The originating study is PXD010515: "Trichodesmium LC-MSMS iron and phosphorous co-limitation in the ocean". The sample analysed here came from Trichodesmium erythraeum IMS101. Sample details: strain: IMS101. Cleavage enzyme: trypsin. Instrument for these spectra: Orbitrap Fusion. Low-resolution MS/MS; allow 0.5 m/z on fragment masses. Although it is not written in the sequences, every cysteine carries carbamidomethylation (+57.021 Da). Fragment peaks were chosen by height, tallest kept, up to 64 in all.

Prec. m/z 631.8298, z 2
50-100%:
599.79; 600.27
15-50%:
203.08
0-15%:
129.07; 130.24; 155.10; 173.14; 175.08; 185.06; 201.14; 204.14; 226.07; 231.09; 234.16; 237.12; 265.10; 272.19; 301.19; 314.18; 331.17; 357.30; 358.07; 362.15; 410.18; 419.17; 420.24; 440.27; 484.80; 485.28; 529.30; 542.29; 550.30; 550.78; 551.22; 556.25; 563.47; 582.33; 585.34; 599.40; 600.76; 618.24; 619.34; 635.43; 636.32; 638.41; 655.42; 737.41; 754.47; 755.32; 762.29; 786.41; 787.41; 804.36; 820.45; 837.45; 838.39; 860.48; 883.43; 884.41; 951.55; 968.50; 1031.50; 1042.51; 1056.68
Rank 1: VMMM(+15.99)VGGLRPR [90%]
Modifications: oxidation on M4
Elemental formula: C52H95N17O13S3
Mass error: -0.5 ppm
Cleavages seen: 6 of 10
From protein: Nitrogenase protein alpha chain (nifD, O84929)
Location: 353-363
Neutral mass: 1261.645 Da
Order not fixed by the main ion series: V1-M2, G6-R9
Peaks accounted for: a2+ = 203.08, b2+ = 231.09, y7+ = 754.47, y6-NH3+ = 638.41, y2+ = 272.19, y6+ = 655.42, y1+ = 175.08, y7-NH3+ = 737.41, b3+ = 362.15, y7+ isotope = 755.32